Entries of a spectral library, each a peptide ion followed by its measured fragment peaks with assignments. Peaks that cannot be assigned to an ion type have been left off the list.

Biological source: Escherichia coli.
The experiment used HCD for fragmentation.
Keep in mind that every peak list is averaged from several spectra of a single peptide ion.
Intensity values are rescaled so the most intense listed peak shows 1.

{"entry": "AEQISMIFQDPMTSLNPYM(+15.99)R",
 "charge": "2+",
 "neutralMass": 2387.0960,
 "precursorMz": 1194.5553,
 "mz_array": [175.119, 201.087, 315.168, 329.145, 442.227, 511.252, 582.269, 642.286, 660.302, 696.315, 773.382, 1161.575, 1225.569, 1276.599, 1340.591, 1341.611, 1404.652, 1468.658, 1615.725, 1616.737],
 "intensity_array": [0.55, 0.25, 0.21, 0.81, 0.22, 0.18, 0.38, 0.37, 0.30, 0.18, 0.25, 1.00, 0.89, 0.27, 0.32, 0.23, 0.19, 0.22, 0.43, 0.49],
 "label": ["y1", "b2", "int(SLN)", "b3", "b4", "b5-H2O", "y4", "b6-H2O", "b6", "y5", "b7", "y10-CH4SO", "y10", "y11-CH4SO", "y11", "y11 iso1", "y12-CH4SO", "y12", "y13", "y13 iso1"]}
Reliability: probable
Alternative assignments: AEQISMIFQDPM(+15.99)TSLNPYMR [unlikely]

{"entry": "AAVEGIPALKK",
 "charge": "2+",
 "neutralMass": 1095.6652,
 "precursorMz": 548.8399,
 "mz_array": [101.108, 102.055, 115.087, 129.102, 130.087, 143.081, 147.113, 242.150, 275.208, 286.140, 339.203, 388.292, 410.276, 419.263, 428.213, 477.803, 513.316, 556.382, 669.465, 726.488, 837.521, 855.531, 954.599],
 "intensity_array": [0.06, 0.08, 0.27, 1.00, 0.15, 0.40, 0.27, 0.28, 0.14, 0.15, 0.05, 0.07, 0.18, 0.07, 0.06, 0.11, 0.05, 0.80, 0.06, 0.57, 0.12, 0.48, 0.16],
 "label": ["Imm-K", "Imm-E", "a2", "y1-H2O", "y1-NH3", "b2", "y1", "b3", "y2", "int(VEG)", "int(GIPA)", "y3", "int(PALK)", "y8-H2O(2+)", "b5", "y9(2+)", "y10(2+)", "y5", "y6", "y7", "y8-H2O", "y8", "y9"]}
Reliability: confident

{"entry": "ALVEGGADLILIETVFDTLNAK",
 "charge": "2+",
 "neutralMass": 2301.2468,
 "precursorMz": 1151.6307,
 "mz_array": [120.081, 129.102, 130.087, 147.113, 157.134, 185.129, 197.129, 201.124, 215.140, 218.150, 228.135, 243.135, 284.197, 286.141, 300.156, 301.115, 315.132, 315.168, 329.184, 332.193, 357.178, 364.151, 413.241, 445.278, 546.325, 598.321, 661.353, 713.347, 808.422, 826.438, 1008.538, 1137.581, 1250.670, 1363.756],
 "intensity_array": [0.21, 0.23, 0.10, 0.19, 0.53, 1.00, 0.13, 0.22, 0.12, 0.20, 0.11, 0.11, 0.31, 0.13, 0.17, 0.24, 0.14, 0.17, 0.13, 0.34, 0.13, 0.13, 0.22, 0.20, 0.35, 0.11, 0.22, 0.24, 0.35, 0.13, 0.15, 0.20, 0.17, 0.18],
 "label": ["Imm-F", "y1-H2O", "y1-NH3", "y1", "a2", "b2", "int(TL-H2O)", "y2-NH3", "int(TL)", "y2", "int(LN)", "int(IE)", "b3", "int(VEG)", "int(ADL)", "int(GGAD)", "int(EGGA)", "y3-NH3", "int(TLN)", "y3", "int(GADL)", "int(FDT)", "b4", "y4", "y5", "b7", "y6", "b8", "y7", "b9", "y9", "y10", "y11", "y12"]}
Reliability: confident